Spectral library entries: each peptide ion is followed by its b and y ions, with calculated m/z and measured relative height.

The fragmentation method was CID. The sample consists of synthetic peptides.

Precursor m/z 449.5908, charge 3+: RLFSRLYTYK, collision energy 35
600.830:1.00 b9(2+)
519.298:0.39 b8(2+)
330.701:0.10 b5(2+)
147.113:0.09 y1
468.774:0.08 b7(2+)
595.832:0.06 y9(2+)
310.176:0.04 y2
574.287:0.04 y4
687.371:0.03 y5
411.224:0.03 y3
387.243:0.03 b6(2+)
417.261:0.03 b3
539.290:0.03 y8(2+)
422.240:0.02 y6(2+)
504.293:0.01 b4
270.192:0.01 b2
1037.589:0.01 b8
465.756:0.01 y7(2+)
1077.573:0.01 y8
287.647:0.01 y4(2+)
936.541:0.01 b7
1190.657:0.01 y9
344.189:0.01 y5(2+)
209.134:0.01 b3(2+)
660.394:0.01 b5
773.478:0.01 b6
206.116:0.01 y3(2+)
930.504:0.01 y7

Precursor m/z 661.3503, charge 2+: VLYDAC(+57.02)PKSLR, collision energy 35
555.274:1.00 y9(2+)
1109.541:0.57 y9
600.383:0.44 y5
831.451:0.29 y7
760.413:0.28 y6
946.477:0.26 y8
611.816:0.19 y10(2+)
473.742:0.19 y8(2+)
416.229:0.19 y7(2+)
947.466:0.12 b8
213.160:0.11 b2
375.235:0.10 y3
491.250:0.09 b4
722.318:0.08 b6
562.287:0.06 b5
1147.582:0.04 b10
503.330:0.04 y4
574.294:0.03 b10(2+)
380.710:0.02 y6(2+)
376.223:0.02 b3
288.203:0.02 y2
1034.498:0.02 b9
1222.625:0.01 y10
300.695:0.01 y5(2+)
819.371:0.01 b7

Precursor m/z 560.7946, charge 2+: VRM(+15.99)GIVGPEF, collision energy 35
672.386:1.00 b6
478.255:0.72 b9(2+)
449.203:0.56 y4
573.318:0.50 b5
548.271:0.35 y5
729.408:0.32 b7
392.182:0.23 y3
955.503:0.09 b9
865.412:0.06 y8
256.177:0.05 b2
413.734:0.05 b8(2+)
403.212:0.03 b3
460.234:0.02 b4
166.086:0.01 y1
511.260:0.01 y9(2+)
295.129:0.01 y2
661.356:0.01 y6
365.207:0.01 b7(2+)
718.377:0.01 y7
826.460:0.01 b8
1021.514:0.01 y9
336.697:0.01 b6(2+)

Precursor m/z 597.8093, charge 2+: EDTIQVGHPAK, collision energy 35
509.283:1.00 y5
736.410:0.66 y7
315.203:0.66 y3
608.352:0.56 y6
880.416:0.48 b8
475.775:0.44 y9(2+)
849.494:0.15 y8
686.336:0.15 b6
1048.506:0.14 b10
452.262:0.13 y4
346.124:0.13 b3
533.288:0.12 y10(2+)
950.542:0.08 y9
459.209:0.07 b4
587.267:0.07 b5
743.357:0.06 b7
368.709:0.04 y7(2+)
425.251:0.04 y8(2+)
245.077:0.04 b2
218.150:0.03 y2
524.757:0.02 b10(2+)
977.469:0.02 b9
489.238:0.01 b9(2+)
1065.569:0.01 y10
255.145:0.01 y5(2+)

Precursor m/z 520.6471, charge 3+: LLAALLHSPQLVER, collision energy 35
667.383:1.00 y12(2+)
227.175:0.22 b2
723.925:0.15 y13(2+)
631.864:0.13 y11(2+)
483.262:0.11 y8(2+)
596.346:0.11 y10(2+)
482.334:0.05 b5
298.213:0.05 b3
369.250:0.04 b4
403.230:0.04 y3
579.356:0.03 b11(2+)
371.216:0.02 y6(2+)
828.457:0.02 y7
741.425:0.02 y6
732.477:0.02 b7
595.418:0.01 b6
819.509:0.01 b8
304.162:0.01 y2
628.890:0.01 b12(2+)
965.516:0.01 y8
644.373:0.01 y5
175.119:0.01 y1
410.258:0.01 b8(2+)
1044.620:0.01 b10
366.742:0.01 b7(2+)
516.314:0.01 y4
693.411:0.01 b13(2+)
522.814:0.01 b10(2+)
458.784:0.01 b9(2+)
258.661:0.01 y4(2+)
202.119:0.01 y3(2+)
916.561:0.01 b9
1157.704:0.01 b11
1078.600:0.01 y9

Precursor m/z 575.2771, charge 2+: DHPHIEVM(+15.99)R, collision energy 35
897.461:1.00 y7
517.764:0.63 y8(2+)
449.234:0.63 y7(2+)
253.093:0.59 b2
550.265:0.18 y4
800.408:0.17 y6
663.349:0.11 y5
488.221:0.09 b8(2+)
487.205:0.09 b4
729.331:0.05 b6
421.223:0.05 y3
600.289:0.04 b5
975.435:0.04 b8
400.708:0.03 y6(2+)
350.146:0.03 b3
332.178:0.02 y5(2+)
175.119:0.02 y1
365.169:0.02 b6(2+)
275.636:0.02 y4(2+)
322.154:0.02 y2
828.400:0.02 b7
244.106:0.01 b4(2+)
1034.520:0.01 y8
414.704:0.01 b7(2+)

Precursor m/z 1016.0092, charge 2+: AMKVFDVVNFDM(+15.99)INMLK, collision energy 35
880.427:1.00 y7
1141.538:0.82 y9
1240.606:0.64 y10
1601.770:0.49 y13
890.480:0.48 b8
1339.675:0.47 y11
692.344:0.37 b6
914.970:0.37 y15(2+)
791.412:0.34 b7
942.956:0.30 b16(2+)
1454.702:0.28 y12
765.400:0.27 y6
430.248:0.23 b4
1266.619:0.21 b11
1700.839:0.20 y14
1027.495:0.18 y8
1151.592:0.18 b10
577.317:0.17 b5
1004.523:0.15 b9
1526.738:0.12 b13
505.280:0.11 y4
886.414:0.09 b15(2+)
980.491:0.07 y16(2+)
850.923:0.07 y14(2+)
1771.822:0.06 b15
820.894:0.06 b14(2+)
763.873:0.05 b13(2+)
571.273:0.05 y9(2+)
670.341:0.05 y11(2+)
1884.906:0.05 b16
618.364:0.05 y5
1640.781:0.04 b14
576.299:0.04 b10(2+)
1413.654:0.04 b12
391.237:0.04 y3
331.180:0.04 b3
801.389:0.03 y13(2+)
707.331:0.02 b12(2+)
514.251:0.02 y8(2+)
445.744:0.01 b8(2+)
1828.934:0.01 y15
633.813:0.01 b11(2+)

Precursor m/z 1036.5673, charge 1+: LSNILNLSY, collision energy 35
768.461:1.00 b7
855.493:0.65 b8
655.377:0.29 b6
541.334:0.17 b5
609.324:0.12 y5
428.250:0.10 b4
496.240:0.08 y4
722.408:0.05 y6
836.451:0.04 y7
315.166:0.03 b3
382.197:0.01 y3
923.483:0.01 y8

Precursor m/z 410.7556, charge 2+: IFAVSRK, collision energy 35
560.352:1.00 y5
354.214:0.31 y6(2+)
261.160:0.30 b2
489.314:0.19 y4
390.246:0.13 y3
332.197:0.12 b3
280.679:0.10 y5(2+)
707.420:0.09 y6
674.398:0.04 b6
431.265:0.01 b4
147.113:0.01 y1
303.214:0.01 y2
337.703:0.01 b6(2+)
245.161:0.01 y4(2+)
518.297:0.01 b5

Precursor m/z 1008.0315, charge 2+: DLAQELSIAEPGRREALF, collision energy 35
950.518:1.00 y17(2+)
945.526:0.46 y8
729.907:0.14 y13(2+)
925.492:0.08 b17(2+)
941.494:0.07 b9
868.950:0.04 b16(2+)
833.431:0.04 b15(2+)
635.351:0.04 y5
893.976:0.03 y16(2+)
768.910:0.03 b14(2+)
557.257:0.02 b5
1145.606:0.02 y10
794.428:0.02 y14(2+)
757.373:0.02 b7
1380.712:0.02 b13
673.365:0.02 y12(2+)
670.341:0.01 b6
858.457:0.01 y15(2+)
1345.722:0.01 y12
1070.536:0.01 b10
1074.569:0.01 y9
870.457:0.01 b8
791.452:0.01 y6
629.849:0.01 y11(2+)
1258.690:0.01 y11
573.307:0.01 y10(2+)
428.214:0.01 b4
1458.806:0.01 y13
848.474:0.01 y7
1587.849:0.01 y14
1224.611:0.01 b12
300.155:0.01 b3
479.250:0.01 y4
690.859:0.01 b13(2+)
350.207:0.01 y3
1715.907:0.01 y15
1167.589:0.01 b11
1736.893:0.01 b16
1536.813:0.01 b14
1786.945:0.01 y16
1665.855:0.01 b15

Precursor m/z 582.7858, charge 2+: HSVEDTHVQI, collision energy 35
517.239:1.00 b9(2+)
905.411:0.34 b8
568.236:0.31 b5
597.336:0.24 y5
453.209:0.18 b4
403.675:0.13 b7(2+)
940.473:0.12 y8
1027.505:0.10 y9
806.343:0.09 b7
225.098:0.08 b2
260.160:0.08 y2
841.405:0.05 y7
359.229:0.05 y3
496.288:0.04 y4
712.362:0.03 y6
324.167:0.02 b3
669.284:0.02 b6
421.206:0.01 y7(2+)
1033.470:0.01 b9
514.256:0.01 y9(2+)
335.146:0.01 b6(2+)
284.622:0.01 b5(2+)
299.171:0.01 y5(2+)